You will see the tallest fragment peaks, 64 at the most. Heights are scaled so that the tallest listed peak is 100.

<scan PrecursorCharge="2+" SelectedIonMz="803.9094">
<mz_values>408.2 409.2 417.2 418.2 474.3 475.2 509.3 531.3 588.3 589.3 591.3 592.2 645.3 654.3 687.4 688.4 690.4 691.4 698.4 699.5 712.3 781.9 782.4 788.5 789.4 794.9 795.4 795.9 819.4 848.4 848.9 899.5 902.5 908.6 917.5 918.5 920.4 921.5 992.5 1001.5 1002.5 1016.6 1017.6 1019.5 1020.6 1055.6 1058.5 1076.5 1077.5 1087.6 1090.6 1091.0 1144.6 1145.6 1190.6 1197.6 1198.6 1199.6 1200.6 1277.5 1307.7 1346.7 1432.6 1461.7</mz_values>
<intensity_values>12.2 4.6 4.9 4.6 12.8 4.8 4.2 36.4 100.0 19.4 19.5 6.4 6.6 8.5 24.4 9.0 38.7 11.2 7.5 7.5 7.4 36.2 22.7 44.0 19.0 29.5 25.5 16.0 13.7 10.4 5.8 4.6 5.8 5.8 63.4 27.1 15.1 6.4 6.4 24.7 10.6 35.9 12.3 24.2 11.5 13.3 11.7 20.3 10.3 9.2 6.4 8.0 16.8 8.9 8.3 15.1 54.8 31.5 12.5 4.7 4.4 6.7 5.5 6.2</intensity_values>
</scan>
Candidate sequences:
1. ALDYGAVETVGGGLER 99%
Formula: C69H111N19O25
Intensity explained: 70%
Source protein: Nucleotide-binding protein BAE27_10585 (BAE27_10585, A0A1E7YLL1)
Location: 76-91
Species: Acidithiobacillus caldus
Peaks accounted for: 417.2 y3 | 474.3 y4 | 475.2 y4 M+1 | 531.3 y5 | 588.3 y6 | 589.3 y6 M+1 | 591.3 b6 | 592.2 b6 M+1 | 645.3 y13-H2O++ | 654.3 y13++ | 687.4 y7 | 688.4 y7 M+1 | 690.4 b7 | 691.4 b7 M+1 | 712.3 y14++ | 788.5 y8 | 789.4 y8 M+1 | 794.9 precursor-H2O++ | 819.4 b8 | 899.5 y9-H2O | 902.5 b9-H2O | 917.5 y9 | 918.5 y9 M+1 | 920.4 b9 | 921.5 b9 M+1 | 1001.5 b10-H2O | 1002.5 b10-H2O M+1 | 1016.6 y10 | 1017.6 y10 M+1 | 1019.5 b10 | 1020.6 b10 M+1 | 1058.5 b11-H2O | 1076.5 b11 | 1077.5 b11 M+1 | 1087.6 y11 | 1144.6 y12 | 1145.6 y12 M+1 | 1190.6 b13 | 1307.7 y13 | 1432.6 b15

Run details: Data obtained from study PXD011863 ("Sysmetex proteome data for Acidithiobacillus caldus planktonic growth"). Sample from Acidithiobacillus caldus. Sample conditions: material: planktonic cells. Proteolysis: trypsin. MS/MS acquired on LTQ Orbitrap Elite. Fragment masses are of low resolution, good to about 0.5 m/z.